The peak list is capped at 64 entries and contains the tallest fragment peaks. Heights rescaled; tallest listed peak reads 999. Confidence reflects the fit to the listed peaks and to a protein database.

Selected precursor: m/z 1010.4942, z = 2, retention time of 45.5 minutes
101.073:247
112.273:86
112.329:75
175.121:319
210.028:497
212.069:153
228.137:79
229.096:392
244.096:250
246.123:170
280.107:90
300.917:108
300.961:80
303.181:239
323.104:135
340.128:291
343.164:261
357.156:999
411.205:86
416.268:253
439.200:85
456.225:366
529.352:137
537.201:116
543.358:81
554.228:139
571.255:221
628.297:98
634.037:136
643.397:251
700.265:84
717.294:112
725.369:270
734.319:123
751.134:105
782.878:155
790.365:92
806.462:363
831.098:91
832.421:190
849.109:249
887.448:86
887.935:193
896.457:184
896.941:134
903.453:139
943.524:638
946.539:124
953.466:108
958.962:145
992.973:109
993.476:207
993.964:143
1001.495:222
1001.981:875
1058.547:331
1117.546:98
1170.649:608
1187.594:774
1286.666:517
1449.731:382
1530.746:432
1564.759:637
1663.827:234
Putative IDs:
1) NNQVDYVEDHYNLIQR | near certain, 99%
Chemical formula: C87H130N26O30 | Backbone bonds with an ion: 15 of 15 | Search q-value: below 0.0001 | Observed mass: 2018.974 Da | Residues whose order the peaks leave open: none
Annotated peaks: 175.12 = y1 | 303.18 = y2 | 416.27 = y3 | 529.35 = y4 | 643.40 = y5 | 806.46 = y6 | 943.52 = y7 | 1058.55 = y8 | 1187.59 = y9 | 1286.67 = y10 | 1449.73 = y11 | 725.37 = y11^2 | 1564.76 = y12 | 782.88 = y12^2 | 1663.83 = y13 | 832.42 = y13^2 | 953.47 = y15^2 | 229.10 = b2 | 357.16 = b3 | 456.23 = b4 | 571.26 = b5 | 734.32 = b6 | 887.45 = y14-H2O^2 | 887.94 = y14-NH3^2 | 212.07 = b2-NH3 | 340.13 = b3-NH3 | 439.20 = b4-NH3 | 554.23 = b5-NH3 | 717.29 = b6-NH3 | 1001.50 = precursor-H2O^2 | 1001.98 = precursor-NH3^2 | 228.14 = internal QV | 343.16 = internal QVD | 101.07 = Q immonium

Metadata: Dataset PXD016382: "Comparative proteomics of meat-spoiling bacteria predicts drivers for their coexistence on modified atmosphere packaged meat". Experimental condition: material: bacterial cells; medium: meat simulation medium; time: exponential growth phase. Protease for the digest: trypsin. For these measurements the instrument was Q Exactive HF-X and fragmentation was done by HCD.